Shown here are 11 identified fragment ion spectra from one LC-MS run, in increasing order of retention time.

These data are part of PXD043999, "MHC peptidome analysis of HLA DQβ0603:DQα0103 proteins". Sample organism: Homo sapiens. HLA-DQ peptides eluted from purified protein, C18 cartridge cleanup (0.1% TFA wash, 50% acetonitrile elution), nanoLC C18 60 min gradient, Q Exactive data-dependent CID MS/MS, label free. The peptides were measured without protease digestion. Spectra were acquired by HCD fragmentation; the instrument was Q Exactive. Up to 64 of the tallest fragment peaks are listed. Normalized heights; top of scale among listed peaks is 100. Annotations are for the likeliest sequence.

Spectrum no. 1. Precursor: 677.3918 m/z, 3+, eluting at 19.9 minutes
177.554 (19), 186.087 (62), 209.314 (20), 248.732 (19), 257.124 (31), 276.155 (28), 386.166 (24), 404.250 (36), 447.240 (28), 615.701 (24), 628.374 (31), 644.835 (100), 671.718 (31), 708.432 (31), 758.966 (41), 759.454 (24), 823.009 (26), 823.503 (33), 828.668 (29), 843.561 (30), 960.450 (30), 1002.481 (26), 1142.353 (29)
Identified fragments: 276.155 y2+ | 404.250 y3+ | 843.561 y7+ | 708.432 y13++ | 758.966 y14++ | 823.009 y15++ | 615.701 y17+++ | 186.087 b2+ | 257.124 b3+ | 386.166 b4+ | 671.718 prec-NH3+++ | 823.503 y15++ 13C
Proposed peptides:
1) ANAEKTSGSNVKIVKVKKE, probability 99%

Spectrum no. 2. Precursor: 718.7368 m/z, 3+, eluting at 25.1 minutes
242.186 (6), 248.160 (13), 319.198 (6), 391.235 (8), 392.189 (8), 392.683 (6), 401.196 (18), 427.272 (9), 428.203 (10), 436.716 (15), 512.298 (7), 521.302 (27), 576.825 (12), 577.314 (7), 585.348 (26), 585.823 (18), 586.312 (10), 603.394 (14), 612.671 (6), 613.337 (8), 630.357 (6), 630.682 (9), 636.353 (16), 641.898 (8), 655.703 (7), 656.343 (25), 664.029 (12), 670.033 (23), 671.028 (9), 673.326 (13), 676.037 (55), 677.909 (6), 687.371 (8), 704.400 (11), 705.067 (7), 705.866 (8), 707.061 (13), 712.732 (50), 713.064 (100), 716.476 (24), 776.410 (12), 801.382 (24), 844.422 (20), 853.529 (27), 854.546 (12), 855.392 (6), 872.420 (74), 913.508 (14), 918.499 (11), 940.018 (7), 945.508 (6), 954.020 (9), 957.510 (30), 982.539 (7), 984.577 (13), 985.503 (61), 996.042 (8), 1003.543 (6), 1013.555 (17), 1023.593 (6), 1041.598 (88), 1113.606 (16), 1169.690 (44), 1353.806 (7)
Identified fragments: 248.160 y2+ | 319.198 y3+ | 603.394 y5+ | 716.476 y6+ | 853.529 y7+ | 427.272 y7++ | 984.577 y8+ | 1041.598 y9+ | 521.302 y9++ | 1169.690 y10+ | 585.348 y10++ | 641.898 y11++ | 1353.806 y12+ | 673.326 b6+ | 801.382 b7+ | 401.196 b7++ | 872.420 b8+ | 436.716 b8++ | 985.503 b9+ | 1113.606 b10+ | 776.410 b14++ | 918.499 b16++ | 954.020 b17++ | 1023.593 y9-H2O+ | 512.298 y9-H2O++ | 392.189 b7-H2O++ | 392.683 b7-NH3++ | 855.392 b8-NH3+ | 428.203 b8-NH3++ | 945.508 b17-NH3++ | 996.042 b18-NH3++ | 844.422 a8+ | 957.510 a9+ | 712.732 prec-H2O+++ | 713.064 prec-NH3+++ | 242.186 internal IK
Proposed peptides:
1) NTRETAQAIKGMHIRKATK, probability 99%

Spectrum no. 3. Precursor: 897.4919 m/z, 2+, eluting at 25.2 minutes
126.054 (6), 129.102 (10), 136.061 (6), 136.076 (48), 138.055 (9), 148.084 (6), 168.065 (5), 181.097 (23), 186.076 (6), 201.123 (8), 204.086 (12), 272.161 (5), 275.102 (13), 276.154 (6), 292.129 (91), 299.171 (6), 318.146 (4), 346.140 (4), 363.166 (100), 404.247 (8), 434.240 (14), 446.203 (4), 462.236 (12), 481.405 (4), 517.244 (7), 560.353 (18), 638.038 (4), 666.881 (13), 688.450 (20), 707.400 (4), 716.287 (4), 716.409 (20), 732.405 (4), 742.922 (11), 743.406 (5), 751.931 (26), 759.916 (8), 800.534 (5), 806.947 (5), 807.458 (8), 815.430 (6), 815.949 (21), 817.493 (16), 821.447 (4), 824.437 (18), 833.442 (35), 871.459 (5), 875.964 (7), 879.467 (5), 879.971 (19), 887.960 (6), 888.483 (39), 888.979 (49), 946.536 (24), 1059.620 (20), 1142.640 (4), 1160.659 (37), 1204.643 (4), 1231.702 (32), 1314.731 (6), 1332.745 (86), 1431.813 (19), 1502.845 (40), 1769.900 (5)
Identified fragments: 276.154 y2+ | 404.247 y3+ | 560.353 y4+ | 688.450 y5+ | 817.493 y6+ | 946.536 y7+ | 1059.620 y8+ | 1160.659 y9+ | 1231.702 y10+ | 1332.745 y11+ | 666.881 y11++ | 1431.813 y12+ | 716.409 y12++ | 1502.845 y13+ | 751.931 y13++ | 815.949 y14++ | 292.129 b2+ | 363.166 b3+ | 462.236 b4+ | 759.916 b13++ | 824.437 b14++ | 129.102 y1-H2O+ | 1142.640 y9-H2O+ | 1314.731 y11-H2O+ | 707.400 y12-H2O++ | 742.922 y13-H2O++ | 743.406 y13-NH3++ | 806.947 y14-H2O++ | 807.458 y14-NH3++ | 275.102 b2-NH3+ | 346.140 b3-NH3+ | 815.430 b14-H2O++ | 434.240 a4+ | 888.483 prec-H2O++ | 888.979 prec-NH3++ | 201.123 internal VT | 272.161 internal AVT | 299.171 internal QAV | 136.076 immonium Y
Proposed peptides:
1) YQAVTATLEEKRKEK, probability 99%

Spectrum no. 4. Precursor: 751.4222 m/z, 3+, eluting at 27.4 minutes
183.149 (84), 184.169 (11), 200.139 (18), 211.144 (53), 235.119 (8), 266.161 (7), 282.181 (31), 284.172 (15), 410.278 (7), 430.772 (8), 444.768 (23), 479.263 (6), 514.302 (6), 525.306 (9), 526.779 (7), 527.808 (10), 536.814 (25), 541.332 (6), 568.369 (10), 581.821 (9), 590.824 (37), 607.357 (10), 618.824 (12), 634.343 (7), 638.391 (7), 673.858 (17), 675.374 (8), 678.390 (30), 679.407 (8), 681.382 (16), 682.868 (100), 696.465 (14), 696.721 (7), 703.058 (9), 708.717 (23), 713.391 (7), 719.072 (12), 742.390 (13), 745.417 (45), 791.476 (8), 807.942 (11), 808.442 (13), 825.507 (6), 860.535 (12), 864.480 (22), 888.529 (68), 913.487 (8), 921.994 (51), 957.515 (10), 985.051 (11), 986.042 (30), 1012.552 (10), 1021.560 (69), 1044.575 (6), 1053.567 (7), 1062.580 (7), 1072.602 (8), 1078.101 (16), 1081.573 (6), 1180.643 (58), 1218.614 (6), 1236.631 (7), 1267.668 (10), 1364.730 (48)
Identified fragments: 284.172 y2+ | 568.369 y4+ | 696.465 y5+ | 825.507 y6+ | 1180.643 y9+ | 590.824 y9++ | 1267.668 y10+ | 634.343 y10++ | 1364.730 y11+ | 682.868 y11++ | 807.942 y13++ | 864.480 y14++ | 921.994 y15++ | 986.042 y16++ | 1021.560 y17++ | 1078.101 y18++ | 719.072 y18+++ | 211.144 b2+ | 282.181 b3+ | 410.278 b4+ | 525.306 b5+ | 638.391 b6+ | 888.529 b8+ | 444.768 b8++ | 1072.602 b10+ | 536.814 b10++ | 985.051 b17++ | 1053.567 b18++ | 266.161 y2-H2O+ | 581.821 y9-H2O++ | 673.858 y11-H2O++ | 742.390 y12-H2O++ | 913.487 y15-NH3++ | 1012.552 y17-H2O++ | 527.808 b10-H2O++ | 1044.575 b18-H2O++ | 183.149 a2+ | 860.535 a8+ | 745.417 prec-H2O+++ | 200.139 internal AK | 235.119 internal HP | 479.263 internal DLLH | 808.442 y13++ 13C
Proposed peptides:
1) PLAKDLLHPSPEEEKRKHK, probability 99%

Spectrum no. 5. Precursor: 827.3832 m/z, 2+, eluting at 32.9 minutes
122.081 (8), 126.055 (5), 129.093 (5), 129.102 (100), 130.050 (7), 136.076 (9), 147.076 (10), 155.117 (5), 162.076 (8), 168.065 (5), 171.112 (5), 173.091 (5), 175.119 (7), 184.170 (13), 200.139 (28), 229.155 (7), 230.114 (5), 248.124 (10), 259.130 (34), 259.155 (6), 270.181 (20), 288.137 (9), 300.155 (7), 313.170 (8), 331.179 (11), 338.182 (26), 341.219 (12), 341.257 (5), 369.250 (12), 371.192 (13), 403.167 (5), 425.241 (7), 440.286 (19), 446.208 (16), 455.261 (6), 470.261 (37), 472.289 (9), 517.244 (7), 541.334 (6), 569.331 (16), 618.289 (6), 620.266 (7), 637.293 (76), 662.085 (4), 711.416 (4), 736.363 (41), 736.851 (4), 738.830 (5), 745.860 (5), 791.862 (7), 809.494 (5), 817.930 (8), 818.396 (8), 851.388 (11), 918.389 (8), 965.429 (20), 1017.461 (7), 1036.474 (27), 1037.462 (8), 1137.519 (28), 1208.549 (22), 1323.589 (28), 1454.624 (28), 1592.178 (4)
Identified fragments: 338.182 y2+ | 637.293 y5+ | 736.363 y6+ | 851.388 y7+ | 965.429 y8+ | 1036.474 y9+ | 1137.519 y10+ | 1208.549 y11+ | 1323.589 y12+ | 1454.624 y13+ | 791.862 y14++ | 200.139 b2+ | 331.179 b3+ | 446.208 b4+ | 517.244 b5+ | 618.289 b6+ | 918.389 b9+ | 1017.461 b10+ | 736.851 b14++ | 620.266 y5-NH3+ | 313.170 b3-H2O+ | 173.091 internal AT | 136.076 immonium Y
Proposed peptides:
1) AKMDATANDVPSDRY, probability 99%

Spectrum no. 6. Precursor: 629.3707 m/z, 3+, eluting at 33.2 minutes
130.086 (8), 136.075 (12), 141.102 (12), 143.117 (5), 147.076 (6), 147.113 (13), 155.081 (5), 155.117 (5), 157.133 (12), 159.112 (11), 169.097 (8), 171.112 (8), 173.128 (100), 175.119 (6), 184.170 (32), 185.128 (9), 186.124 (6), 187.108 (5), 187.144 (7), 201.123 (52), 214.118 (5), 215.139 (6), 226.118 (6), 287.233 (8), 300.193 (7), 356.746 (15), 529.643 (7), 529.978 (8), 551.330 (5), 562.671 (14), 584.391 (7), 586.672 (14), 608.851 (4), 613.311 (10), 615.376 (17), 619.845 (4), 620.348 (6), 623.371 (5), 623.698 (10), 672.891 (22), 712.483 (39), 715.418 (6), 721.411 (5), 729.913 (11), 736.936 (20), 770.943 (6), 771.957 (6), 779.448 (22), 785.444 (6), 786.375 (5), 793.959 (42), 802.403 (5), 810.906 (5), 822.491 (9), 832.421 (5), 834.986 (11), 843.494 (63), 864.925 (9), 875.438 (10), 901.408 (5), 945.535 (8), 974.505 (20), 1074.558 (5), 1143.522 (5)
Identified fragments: 147.113 y1+ | 712.483 y6+ | 356.746 y6++ | 615.376 y10++ | 672.891 y11++ | 736.936 y12++ | 793.959 y13++ | 529.643 y13+++ | 843.494 y14++ | 201.123 b2+ | 300.193 b3+ | 130.086 y1-NH3+ | 785.444 y13-NH3++ | 834.986 y14-NH3++ | 173.128 a2+ | 623.371 prec-H2O+++ | 623.698 prec-NH3+++ | 141.102 internal PA-CO | 157.133 internal AL-CO | 169.097 internal PA | 185.128 internal AL | 186.124 internal VN-CO | 214.118 internal VN | 529.978 y13+++ 13C
Proposed peptides:
1) TVVNKDVFRDPALKRK, probability 90%

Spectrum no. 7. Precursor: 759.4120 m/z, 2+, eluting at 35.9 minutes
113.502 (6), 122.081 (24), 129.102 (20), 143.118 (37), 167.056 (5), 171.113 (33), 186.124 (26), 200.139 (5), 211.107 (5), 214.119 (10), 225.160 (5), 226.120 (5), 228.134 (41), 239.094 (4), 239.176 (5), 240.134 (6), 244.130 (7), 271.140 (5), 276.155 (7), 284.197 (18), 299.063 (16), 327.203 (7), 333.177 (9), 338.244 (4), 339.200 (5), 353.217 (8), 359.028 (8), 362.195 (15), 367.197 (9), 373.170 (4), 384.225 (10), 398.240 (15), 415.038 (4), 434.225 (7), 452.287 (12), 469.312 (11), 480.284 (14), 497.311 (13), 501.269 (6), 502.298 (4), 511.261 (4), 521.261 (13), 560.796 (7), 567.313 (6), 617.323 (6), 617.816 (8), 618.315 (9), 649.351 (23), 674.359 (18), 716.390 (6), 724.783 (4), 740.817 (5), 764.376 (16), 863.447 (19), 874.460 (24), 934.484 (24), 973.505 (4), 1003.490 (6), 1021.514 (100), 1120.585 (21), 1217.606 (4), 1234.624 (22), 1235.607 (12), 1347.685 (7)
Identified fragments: 276.155 y2+ | 333.177 y3+ | 434.225 y4+ | 521.261 y5+ | 649.351 y6+ | 764.376 y7+ | 863.447 y8+ | 934.484 y9+ | 1021.514 y10+ | 511.261 y10++ | 1120.585 y11+ | 560.796 y11++ | 1234.624 y12+ | 617.816 y12++ | 674.359 y13++ | 171.113 b2+ | 284.197 b3+ | 398.240 b4+ | 497.311 b5+ | 1217.606 y12-NH3+ | 480.284 b5-NH3+ | 567.313 b6-NH3+ | 143.118 a2+ | 469.312 a5+ | 186.124 internal GK | 200.139 internal LN-CO | 214.119 internal NV | 228.134 internal LN | 244.130 internal DK | 327.203 internal LNV | 373.170 internal SAVD | 618.315 y12++ 13C
Proposed peptides:
1) GILNVSAVDKSTGKE, probability 99%

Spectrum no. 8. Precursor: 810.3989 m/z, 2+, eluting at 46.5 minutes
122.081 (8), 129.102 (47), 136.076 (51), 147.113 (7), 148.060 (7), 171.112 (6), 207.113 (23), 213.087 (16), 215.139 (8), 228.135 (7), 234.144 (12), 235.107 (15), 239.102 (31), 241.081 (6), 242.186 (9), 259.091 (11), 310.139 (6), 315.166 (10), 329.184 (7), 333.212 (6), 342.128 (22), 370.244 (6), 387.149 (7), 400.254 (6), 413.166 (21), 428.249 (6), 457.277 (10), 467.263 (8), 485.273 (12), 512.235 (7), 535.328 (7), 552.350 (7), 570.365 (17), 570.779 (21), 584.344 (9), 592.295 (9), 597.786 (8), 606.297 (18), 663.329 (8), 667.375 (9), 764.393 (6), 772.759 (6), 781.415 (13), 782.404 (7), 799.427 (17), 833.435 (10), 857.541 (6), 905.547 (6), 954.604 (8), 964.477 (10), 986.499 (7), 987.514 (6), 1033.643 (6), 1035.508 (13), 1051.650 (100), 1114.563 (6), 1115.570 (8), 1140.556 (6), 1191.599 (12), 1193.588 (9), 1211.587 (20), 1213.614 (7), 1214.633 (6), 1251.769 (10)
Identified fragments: 239.102 y2+ | 310.139 y3+ | 485.273 b4+ | 799.427 b7+ | 1140.556 b10+ | 570.779 b10++ | 1211.587 b11+ | 606.297 b11++ | 467.263 b4-H2O+ | 667.375 b6-H2O+ | 781.415 b7-H2O+ | 782.404 b7-NH3+ | 1193.588 b11-H2O+ | 597.786 b11-NH3++ | 215.139 a2+ | 329.184 a3+ | 315.166 internal SIN | 342.128 internal PDE | 413.166 internal PDEA | 512.235 internal PDEAV | 136.076 immonium Y
Proposed peptides:
1) ELNKSINPDEAVAYG, probability 90%
Further peaks fit a co-eluting peptide: LKQSLPPGLAVKELK [z=2] - 147.113 y1+ | 242.186 b2+ | 370.244 b3+ | 457.277 b4+ | 857.541 y8+ | 1051.650 y10+ | 1251.769 y12+

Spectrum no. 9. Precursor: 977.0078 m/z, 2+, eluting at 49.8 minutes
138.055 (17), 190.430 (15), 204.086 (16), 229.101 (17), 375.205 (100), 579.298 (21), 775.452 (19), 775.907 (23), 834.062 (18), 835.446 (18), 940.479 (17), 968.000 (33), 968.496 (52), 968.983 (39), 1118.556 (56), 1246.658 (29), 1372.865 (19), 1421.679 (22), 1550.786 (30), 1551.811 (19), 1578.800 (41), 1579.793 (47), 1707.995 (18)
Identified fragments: 375.205 y3+ | 579.298 y5+ | 835.446 y7+ | 775.452 b7+ | 1118.556 b11+ | 1246.658 b12+ | 1578.800 b15+ | 968.000 prec-H2O++ | 968.496 prec-NH3++ | 229.101 internal PM | 1579.793 b15+ 13C
Proposed peptides:
1) GYVVRISGGNDKQGFPMK, probability 90%

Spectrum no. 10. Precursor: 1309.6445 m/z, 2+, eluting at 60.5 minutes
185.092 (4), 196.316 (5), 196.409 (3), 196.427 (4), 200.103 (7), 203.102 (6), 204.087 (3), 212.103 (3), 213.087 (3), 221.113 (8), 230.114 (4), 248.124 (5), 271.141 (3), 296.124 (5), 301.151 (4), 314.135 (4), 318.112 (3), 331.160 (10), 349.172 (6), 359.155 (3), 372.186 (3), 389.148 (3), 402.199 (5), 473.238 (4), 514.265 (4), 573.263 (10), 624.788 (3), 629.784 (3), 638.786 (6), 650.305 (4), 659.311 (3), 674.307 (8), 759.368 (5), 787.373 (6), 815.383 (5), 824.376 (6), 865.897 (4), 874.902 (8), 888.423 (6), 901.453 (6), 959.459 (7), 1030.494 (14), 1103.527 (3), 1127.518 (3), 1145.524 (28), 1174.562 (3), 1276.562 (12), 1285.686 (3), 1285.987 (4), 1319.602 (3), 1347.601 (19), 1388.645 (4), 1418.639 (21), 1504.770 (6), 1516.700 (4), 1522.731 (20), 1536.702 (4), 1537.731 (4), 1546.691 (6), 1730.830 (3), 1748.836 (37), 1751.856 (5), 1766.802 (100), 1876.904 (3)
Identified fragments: 514.265 b4+ | 787.373 b6+ | 888.423 b7+ | 959.459 b8+ | 1030.494 b9+ | 1145.524 b10+ | 659.311 b12++ | 1388.645 b13+ | 1516.700 b14+ | 1730.830 b16+ | 1127.518 b10-H2O+ | 650.305 b12-H2O++
Proposed peptides:
1) EDLRSWTAADTAAQITQRKWEAA, probability 90%

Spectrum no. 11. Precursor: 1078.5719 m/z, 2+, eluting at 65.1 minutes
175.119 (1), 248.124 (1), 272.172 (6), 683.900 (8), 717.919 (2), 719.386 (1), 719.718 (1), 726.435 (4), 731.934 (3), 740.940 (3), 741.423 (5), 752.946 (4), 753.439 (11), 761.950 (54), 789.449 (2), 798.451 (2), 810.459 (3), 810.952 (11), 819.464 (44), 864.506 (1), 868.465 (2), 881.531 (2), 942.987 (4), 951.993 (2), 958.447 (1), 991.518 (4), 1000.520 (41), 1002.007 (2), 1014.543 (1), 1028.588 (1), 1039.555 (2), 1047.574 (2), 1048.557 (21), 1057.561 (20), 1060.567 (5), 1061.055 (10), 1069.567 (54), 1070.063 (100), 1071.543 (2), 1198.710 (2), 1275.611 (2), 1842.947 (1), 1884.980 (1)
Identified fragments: 175.119 y1+ | 272.172 y2+ | 881.531 y8+ | 1028.588 y9+ | 1198.710 y11+ | 726.435 y13++ | 761.950 y14++ | 819.464 y15++ | 1014.543 y19++ | 958.447 b10+ | 1275.611 b13+ | 1884.980 b19+ | 942.987 b19++ | 991.518 b20++ | 864.506 y8-NH3+ | 717.919 y13-NH3++ | 752.946 y14-H2O++ | 753.439 y14-NH3++ | 810.459 y15-H2O++ | 810.952 y15-NH3++ | 868.465 y16-NH3++ | 1069.567 prec-H2O++ | 1070.063 prec-NH3++
Proposed peptides:
1) AGFAGDDAPRAVFPSIVGRPR, probability 90%